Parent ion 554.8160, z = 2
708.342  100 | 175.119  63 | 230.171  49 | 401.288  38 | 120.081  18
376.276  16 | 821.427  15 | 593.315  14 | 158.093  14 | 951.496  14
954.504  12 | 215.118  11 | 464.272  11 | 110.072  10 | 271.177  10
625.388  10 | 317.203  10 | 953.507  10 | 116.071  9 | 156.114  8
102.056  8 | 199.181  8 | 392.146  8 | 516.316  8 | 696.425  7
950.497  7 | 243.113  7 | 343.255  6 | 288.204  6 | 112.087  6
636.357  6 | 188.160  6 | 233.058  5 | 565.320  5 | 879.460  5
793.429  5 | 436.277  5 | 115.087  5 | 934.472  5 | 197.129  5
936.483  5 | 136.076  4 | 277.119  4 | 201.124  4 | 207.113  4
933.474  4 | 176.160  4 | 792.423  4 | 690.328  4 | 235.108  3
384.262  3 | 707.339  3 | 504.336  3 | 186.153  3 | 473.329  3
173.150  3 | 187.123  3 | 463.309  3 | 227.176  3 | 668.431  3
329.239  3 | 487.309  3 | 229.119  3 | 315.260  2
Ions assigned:
175.119 → y1+
288.204 → y2+
401.288 → y3+
516.316 → y4+
792.423 → y6+
317.203 → b1+
464.272 → b2+
593.315 → b3+
708.342 → b4+
821.427 → b5+
158.093 → y1-NH3+
271.177 → y2-NH3+
384.262 → y3-NH3+
690.328 → b4-H2O+
436.277 → a2+
565.320 → a3+
793.429 → a5+
199.181 → internal-LL-CO
201.124 → internal-DL-CO
227.176 → internal-LL
229.119 → internal-DL
277.119 → internal-FE
392.146 → internal-FED
102.056 → imm E
112.087 → imm R-NH3
120.081 → imm F
230.171 → whole tag
Proposed sequence: [+229.1629]-SFEDLLR
Certainty: 0.99
PTMs: a TMT 6/10/11-plex tag on the N-terminus
Chemical formula: C47[13C]4H82N11[15N]O15
Precursor error: +4.3 ppm
Matched intensity: 66%
Precursor neutral mass: 1107.617 Da

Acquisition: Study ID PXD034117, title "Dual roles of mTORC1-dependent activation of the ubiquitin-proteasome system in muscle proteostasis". The sample was taken from Mus musculus. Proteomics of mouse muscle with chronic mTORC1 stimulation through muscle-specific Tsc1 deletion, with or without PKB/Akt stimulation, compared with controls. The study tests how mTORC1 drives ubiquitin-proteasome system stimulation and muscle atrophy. Sample details: material: skeletal muscle. The digest was prepared with trypsin. The instrument used was Q Exactive HF.